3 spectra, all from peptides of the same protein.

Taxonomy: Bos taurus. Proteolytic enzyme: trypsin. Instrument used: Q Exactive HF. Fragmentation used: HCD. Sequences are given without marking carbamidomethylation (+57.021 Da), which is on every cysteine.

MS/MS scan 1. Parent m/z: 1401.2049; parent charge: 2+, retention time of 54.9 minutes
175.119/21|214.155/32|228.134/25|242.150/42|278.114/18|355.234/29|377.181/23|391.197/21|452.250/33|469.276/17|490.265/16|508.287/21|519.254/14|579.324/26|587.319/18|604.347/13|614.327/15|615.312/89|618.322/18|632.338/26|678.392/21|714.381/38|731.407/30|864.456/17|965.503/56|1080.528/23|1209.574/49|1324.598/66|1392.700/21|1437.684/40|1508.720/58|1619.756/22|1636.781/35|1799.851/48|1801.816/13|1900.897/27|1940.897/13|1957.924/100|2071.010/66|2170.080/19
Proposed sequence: QLINYVLGTYQAIDEDTGEVASFVR
Confidence: near certain, 99%
Assignments:
175.119/21 = y1|214.155/32 = a2|228.134/25 = int(IN)|242.150/42 = b2|278.114/18 = int(NY)|355.234/29 = b3|377.181/23 = int(NYV)|391.197/21 = int(INY)|452.250/33 = b4-NH3|469.276/17 = b4|490.265/16 = int(INYV)|508.287/21 = y4|519.254/14 = ?|579.324/26 = y5|587.319/18 = ?|604.347/13 = a5|614.327/15 = b5-H2O|615.312/89 = b5-NH3|618.322/18 = ?|632.338/26 = b5|678.392/21 = y6|714.381/38 = b6-NH3|731.407/30 = b6|864.456/17 = y8|965.503/56 = y9|1080.528/23 = y10|1209.574/49 = y11|1324.598/66 = y12|1392.700/21 = precursor-NH3 2+|1437.684/40 = y13|1508.720/58 = y14|1619.756/22 = y15-NH3|1636.781/35 = y15|1799.851/48 = y16|1801.816/13 = ?|1900.897/27 = y17|1940.897/13 = y18-NH3|1957.924/100 = y18|2071.010/66 = y19|2170.080/19 = y20

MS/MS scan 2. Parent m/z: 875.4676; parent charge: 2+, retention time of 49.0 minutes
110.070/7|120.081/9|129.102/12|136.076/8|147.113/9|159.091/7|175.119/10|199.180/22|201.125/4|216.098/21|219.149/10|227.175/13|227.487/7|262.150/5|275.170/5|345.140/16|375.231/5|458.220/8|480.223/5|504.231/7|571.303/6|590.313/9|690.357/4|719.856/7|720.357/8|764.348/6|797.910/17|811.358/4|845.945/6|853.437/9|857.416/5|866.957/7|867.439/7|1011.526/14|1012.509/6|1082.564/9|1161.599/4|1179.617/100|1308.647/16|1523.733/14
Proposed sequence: IISQEPAGTSMFLLSR
Confidence: near certain, 99%
Assignments:
110.070/7 = ?|120.081/9 = imm(F)|129.102/12 = ?|136.076/8 = ?|147.113/9 = ?|159.091/7 = ?|175.119/10 = y1|199.180/22 = a2|201.125/4 = int(IS)|216.098/21 = int(SQ)|219.149/10 = ?|227.175/13 = b2|227.487/7 = ?|262.150/5 = y2|275.170/5 = ?|345.140/16 = int(SQE)|375.231/5 = y3|458.220/8 = int(ISQE)|480.223/5 = ?|504.231/7 = ?|571.303/6 = b5|590.313/9 = y11 2+|690.357/4 = ?|719.856/7 = ?|720.357/8 = ?|764.348/6 = ?|797.910/17 = ?|811.358/4 = ?|845.945/6 = ?|853.437/9 = ?|857.416/5 = ?|866.957/7 = precursor-NH3 2+|867.439/7 = ?|1011.526/14 = y9|1012.509/6 = ?|1082.564/9 = y10|1161.599/4 = y11-H2O|1179.617/100 = y11|1308.647/16 = y12|1523.733/14 = y14

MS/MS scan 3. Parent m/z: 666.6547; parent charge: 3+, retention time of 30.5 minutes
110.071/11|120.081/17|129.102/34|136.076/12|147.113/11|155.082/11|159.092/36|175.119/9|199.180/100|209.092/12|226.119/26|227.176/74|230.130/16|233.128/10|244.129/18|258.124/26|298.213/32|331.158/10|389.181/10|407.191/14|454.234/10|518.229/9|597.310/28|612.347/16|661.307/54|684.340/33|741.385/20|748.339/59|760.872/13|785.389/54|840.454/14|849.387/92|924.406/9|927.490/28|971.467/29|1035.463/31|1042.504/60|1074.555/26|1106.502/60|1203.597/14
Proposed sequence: DKYAGPYEFSVEHQSLK
Confidence: near certain, 99%
Assignments:
110.071/11 = imm(H)|120.081/17 = imm(F)|129.102/34 = y1-H2O|136.076/12 = imm(Y)|147.113/11 = y1|155.082/11 = ?|159.092/36 = ?|175.119/9 = ?|199.180/100 = ?|209.092/12 = ?|226.119/26 = b2-H2O|227.176/74 = ?|230.130/16 = ?|233.128/10 = ?|244.129/18 = b2|258.124/26 = ?|298.213/32 = ?|331.158/10 = ?|389.181/10 = b3-H2O|407.191/14 = b3|454.234/10 = ?|518.229/9 = b5-NH3|597.310/28 = ?|612.347/16 = y5|661.307/54 = ?|684.340/33 = ?|741.385/20 = y6|748.339/59 = ?|760.872/13 = y13 2+|785.389/54 = ?|840.454/14 = y7|849.387/92 = ?|924.406/9 = b8|927.490/28 = y8|971.467/29 = ?|1035.463/31 = ?|1042.504/60 = ?|1074.555/26 = y9|1106.502/60 = ?|1203.597/14 = y10
Likely interfering peptide: LIAWTSPQNM(+15.99)R, 2+, precursor 666.84. Ions: 175.119 = y1, 227.176 = b2, 298.213 = b3, 661.307 = y5, 748.339 = y6, 849.387 = y7, 1035.463 = y8, 1106.502 = y9

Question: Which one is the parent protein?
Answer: Desmoglein 3 (DSG3, E1BM91).

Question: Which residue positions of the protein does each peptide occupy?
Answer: IISQEPAGTSMFLLSR (197-212), QLINYVLGTYQAIDEDTGEVASFVR (399-423), DKYAGPYEFSVEHQSLK (518-534).

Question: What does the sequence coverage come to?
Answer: 6% coverage, from 58 of 988 residues.